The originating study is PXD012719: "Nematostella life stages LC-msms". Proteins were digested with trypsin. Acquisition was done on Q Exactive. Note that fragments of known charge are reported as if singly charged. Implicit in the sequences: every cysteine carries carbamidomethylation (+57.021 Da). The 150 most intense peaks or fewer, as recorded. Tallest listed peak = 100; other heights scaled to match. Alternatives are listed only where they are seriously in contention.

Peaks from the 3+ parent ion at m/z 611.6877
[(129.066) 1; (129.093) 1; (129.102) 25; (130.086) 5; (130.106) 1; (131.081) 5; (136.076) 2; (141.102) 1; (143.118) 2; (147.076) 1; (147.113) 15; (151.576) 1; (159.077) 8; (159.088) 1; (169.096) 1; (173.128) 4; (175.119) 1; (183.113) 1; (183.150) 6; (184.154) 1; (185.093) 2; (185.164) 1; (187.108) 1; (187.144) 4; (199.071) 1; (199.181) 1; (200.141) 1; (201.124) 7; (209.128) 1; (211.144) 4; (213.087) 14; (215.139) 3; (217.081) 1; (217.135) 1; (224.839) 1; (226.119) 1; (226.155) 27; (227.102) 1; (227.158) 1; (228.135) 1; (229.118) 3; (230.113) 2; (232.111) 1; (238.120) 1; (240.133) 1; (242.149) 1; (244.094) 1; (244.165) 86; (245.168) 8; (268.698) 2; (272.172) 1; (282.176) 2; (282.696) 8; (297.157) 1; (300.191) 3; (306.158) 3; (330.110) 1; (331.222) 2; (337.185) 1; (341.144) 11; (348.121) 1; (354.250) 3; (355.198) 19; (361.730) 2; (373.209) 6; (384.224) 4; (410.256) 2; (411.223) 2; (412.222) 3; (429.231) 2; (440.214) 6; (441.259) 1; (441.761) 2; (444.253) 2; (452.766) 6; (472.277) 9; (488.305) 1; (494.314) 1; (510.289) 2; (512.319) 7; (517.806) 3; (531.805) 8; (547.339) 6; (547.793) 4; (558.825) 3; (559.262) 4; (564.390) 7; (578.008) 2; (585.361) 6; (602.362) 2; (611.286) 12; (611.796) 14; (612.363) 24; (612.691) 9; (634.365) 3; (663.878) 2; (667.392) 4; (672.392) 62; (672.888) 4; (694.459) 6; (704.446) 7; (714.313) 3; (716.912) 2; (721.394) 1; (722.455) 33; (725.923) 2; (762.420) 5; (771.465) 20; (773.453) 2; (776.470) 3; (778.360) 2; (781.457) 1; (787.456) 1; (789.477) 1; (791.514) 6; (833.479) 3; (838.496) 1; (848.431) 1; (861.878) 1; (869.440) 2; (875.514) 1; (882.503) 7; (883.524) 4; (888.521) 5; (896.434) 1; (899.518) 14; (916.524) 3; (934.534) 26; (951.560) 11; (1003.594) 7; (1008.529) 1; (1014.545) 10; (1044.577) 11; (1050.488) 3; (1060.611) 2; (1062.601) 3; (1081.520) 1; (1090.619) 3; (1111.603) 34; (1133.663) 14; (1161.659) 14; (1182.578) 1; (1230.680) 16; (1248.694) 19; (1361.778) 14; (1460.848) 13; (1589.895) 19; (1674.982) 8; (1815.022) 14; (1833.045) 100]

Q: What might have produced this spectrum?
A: TGPKKPLPDQVSIVEPK (0.99)

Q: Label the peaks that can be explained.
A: y1-H2O (129.102); y1-NH3 (130.086); y1-H2O isotope (130.106); a2 (131.081); y1 (147.113); b2 (159.077); internal SI-CO (173.128); internal SI-H2O (183.113); internal PL-CO (183.150); internal PL-CO isotope (184.154); internal PD-CO (185.093); y3 2+ (187.108); internal SI (201.124); internal PL (211.144); internal PD (213.087); y2-H2O (226.155); internal EP (227.102); y2-H2O isotope (227.158); a3 (228.135); internal VE (229.118); b3-H2O (238.120); internal DQ (244.094); y2 (244.165); y2 isotope (245.168); internal VSI (300.191); internal PDQ (341.144); internal PKK (354.250); y3-H2O (355.198); b7 2+ (361.730); y3 (373.209); b4 (384.224); b8 2+ (410.256); internal SIVE (429.231); internal PDQV (440.214); y8-H2O 2+ (441.259); y4 (472.277); b5-H2O (494.314); b5 (512.319); b10 2+ (531.805); y10-NH3 2+ (547.793); internal PKKPL (564.390); y16 3+ (578.008); y5 (585.361); y6 (672.392); a7 (694.459); b7-H2O (704.446); y13-NH3 2+ (716.912); b7 (722.455); y7 (771.465); y8 (899.518); b9-H2O (916.524); b9 (934.534); y9 (1014.545); b10-H2O (1044.577); b10 (1062.601); y10 (1111.603); a11 (1133.663); b11 (1161.659); b12-H2O (1230.680); b12 (1248.694); b13 (1361.778); b14 (1460.848); b15 (1589.895); y15 (1674.982); precursor (1833.045)